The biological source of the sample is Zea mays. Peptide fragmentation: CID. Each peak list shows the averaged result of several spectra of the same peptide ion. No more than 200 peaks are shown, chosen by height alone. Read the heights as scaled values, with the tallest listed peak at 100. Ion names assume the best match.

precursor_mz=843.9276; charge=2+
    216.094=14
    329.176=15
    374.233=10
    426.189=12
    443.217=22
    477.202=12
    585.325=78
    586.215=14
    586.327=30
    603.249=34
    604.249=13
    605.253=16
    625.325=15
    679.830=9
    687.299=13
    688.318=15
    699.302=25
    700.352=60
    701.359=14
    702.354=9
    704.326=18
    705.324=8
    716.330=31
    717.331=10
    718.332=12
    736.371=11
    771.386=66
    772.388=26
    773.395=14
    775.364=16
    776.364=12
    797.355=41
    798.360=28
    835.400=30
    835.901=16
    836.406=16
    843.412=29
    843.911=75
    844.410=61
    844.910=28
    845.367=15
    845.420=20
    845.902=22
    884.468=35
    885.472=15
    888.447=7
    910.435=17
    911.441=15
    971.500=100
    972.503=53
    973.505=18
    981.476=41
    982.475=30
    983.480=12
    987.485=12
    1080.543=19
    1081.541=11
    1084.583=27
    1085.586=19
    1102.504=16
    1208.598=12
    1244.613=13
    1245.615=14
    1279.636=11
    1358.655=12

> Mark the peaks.
- 216.094: b2
- 329.176: b3
- 374.233: y3
- 426.189: b4-17
- 443.217: b4
- 585.325: y5
- 586.215: b5-17
- 586.327: y5 isotope
- 603.249: b5
- 604.249: b5 isotope
- 679.830: y12^2
- 699.302: b6-17
- 700.352: y6
- 701.359: y6 isotope
- 702.354: y6 2nd isotope
- 716.330: b6
- 717.331: b6 isotope
- 736.371: y13^2
- 771.386: y7
- 772.388: y7 isotope
- 773.395: y7 2nd isotope
- 835.400: precursor-17^2
- 835.901: precursor-17^2 isotope
- 836.406: precursor-17^2 2nd isotope
- 843.911: precursor^2
- 844.410: precursor^2 isotope
- 844.910: precursor^2 2nd isotope
- 845.420: precursor^2 3rd isotope
- 884.468: y8
- 885.472: y8 isotope
- 971.500: y9
- 972.503: y9 isotope
- 973.505: y9 2nd isotope
- 987.485: b9
- 1084.583: y10
- 1085.586: y10 isotope
- 1102.504: b10
- 1244.613: y11
- 1245.615: y11 isotope
- 1358.655: y12

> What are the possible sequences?
TNLNC[+57.0215]ISLADPNVQK 0.99

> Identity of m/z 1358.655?
At m/z 1358.655 the ion is y12, which denotes the last 12 residues (NCISLADPNVQK), charge 1+.

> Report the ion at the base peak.
Ion y9 is the peak at m/z 971.500: the last 9 residues (SLADPNVQK), charge 1+.

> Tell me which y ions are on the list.
y3, y5, y6, y7, y8, y9, y10, y11, y12 and y13.